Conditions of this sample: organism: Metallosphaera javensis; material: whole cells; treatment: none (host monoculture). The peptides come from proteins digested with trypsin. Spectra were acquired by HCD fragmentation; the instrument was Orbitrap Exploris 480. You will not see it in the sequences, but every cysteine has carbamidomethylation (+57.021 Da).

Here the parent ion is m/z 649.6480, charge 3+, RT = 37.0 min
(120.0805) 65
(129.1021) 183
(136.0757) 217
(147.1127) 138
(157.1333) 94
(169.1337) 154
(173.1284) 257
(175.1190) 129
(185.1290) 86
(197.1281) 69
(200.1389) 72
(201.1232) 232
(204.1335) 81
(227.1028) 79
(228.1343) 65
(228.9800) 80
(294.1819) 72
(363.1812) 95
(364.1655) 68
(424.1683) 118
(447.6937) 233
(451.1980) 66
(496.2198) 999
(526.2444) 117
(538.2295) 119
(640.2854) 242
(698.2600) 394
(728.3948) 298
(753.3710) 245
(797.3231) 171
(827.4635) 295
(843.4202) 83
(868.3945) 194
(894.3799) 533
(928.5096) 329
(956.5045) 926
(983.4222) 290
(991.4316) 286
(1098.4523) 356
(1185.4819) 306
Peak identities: y1 at 147.1127; y2 at 204.1335; y3 at 364.1655; y4 at 451.1980; y5 at 538.2295; y6 at 698.2600; y7 at 797.3231; y8 at 894.3799; y8++ at 447.6937; y9 at 991.4316; y9++ at 496.2198; b2 at 201.1232; b6 at 728.3948; b7 at 827.4635; b8 at 956.5045; y1-H2O at 129.1021; a2 at 173.1284; a8 at 928.5096; int PV-CO at 169.1337; int PV at 197.1281; int EP at 227.1028; int PPV at 294.1819
Sequence: LSLREEVEPPVCSSCGK
P(correct): 0.99
Competing matches: none in contention
Modified residues: only the fixed ones; Formula: C80H135N23O29S2; Matched intensity: 68%; Backbone bonds with an ion: 12 of 16; Residues the ladder does not order: L1-S2, L3-E6
Probably co-isolated: LSDDDINYGMR [z=2] - y1 at 175.1190; y3 at 363.1812; y4 at 526.2444; y5 at 640.2854; y6 at 753.3710; y7 at 868.3945; y8 at 983.4222; y9 at 1098.4523; y10 at 1185.4819